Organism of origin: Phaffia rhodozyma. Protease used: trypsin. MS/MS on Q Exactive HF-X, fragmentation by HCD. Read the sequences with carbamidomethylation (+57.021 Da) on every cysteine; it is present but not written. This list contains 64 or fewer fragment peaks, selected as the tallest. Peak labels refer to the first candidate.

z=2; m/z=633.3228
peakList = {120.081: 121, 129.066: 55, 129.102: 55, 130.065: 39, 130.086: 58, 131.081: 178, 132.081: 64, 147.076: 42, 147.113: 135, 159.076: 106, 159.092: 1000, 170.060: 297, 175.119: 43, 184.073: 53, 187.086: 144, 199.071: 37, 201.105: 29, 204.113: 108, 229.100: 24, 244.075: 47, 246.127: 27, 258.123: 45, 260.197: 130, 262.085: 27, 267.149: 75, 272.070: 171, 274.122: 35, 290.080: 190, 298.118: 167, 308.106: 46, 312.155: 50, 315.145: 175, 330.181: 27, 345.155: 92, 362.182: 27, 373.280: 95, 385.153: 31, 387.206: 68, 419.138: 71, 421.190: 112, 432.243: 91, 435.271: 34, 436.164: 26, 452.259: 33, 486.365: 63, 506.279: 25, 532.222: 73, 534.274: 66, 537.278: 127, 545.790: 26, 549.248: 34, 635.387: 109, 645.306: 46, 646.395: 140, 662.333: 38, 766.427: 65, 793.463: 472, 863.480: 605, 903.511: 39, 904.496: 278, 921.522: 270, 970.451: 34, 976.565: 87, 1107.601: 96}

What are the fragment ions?
y1: 175.119
y3: 435.271
y5: 635.387
y6: 766.427
y7: 863.480
y7++: 432.243
y8: 976.565
b2: 290.080
b2-H2O: 272.070
b3-H2O: 385.153
a2: 262.085
imm(F): 120.081

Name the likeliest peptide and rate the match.
ECLPMSIFLR (prob. 99%)

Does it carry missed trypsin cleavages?
No missed cleavages.

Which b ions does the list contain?
b2.

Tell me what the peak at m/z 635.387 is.
The signal at m/z 635.387 corresponds to y5, namely the last 5 residues (SIFLR), charge 1+.

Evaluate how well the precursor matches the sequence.
The calculated value is m/z 633.3227, and the resulting error is +0.2 ppm.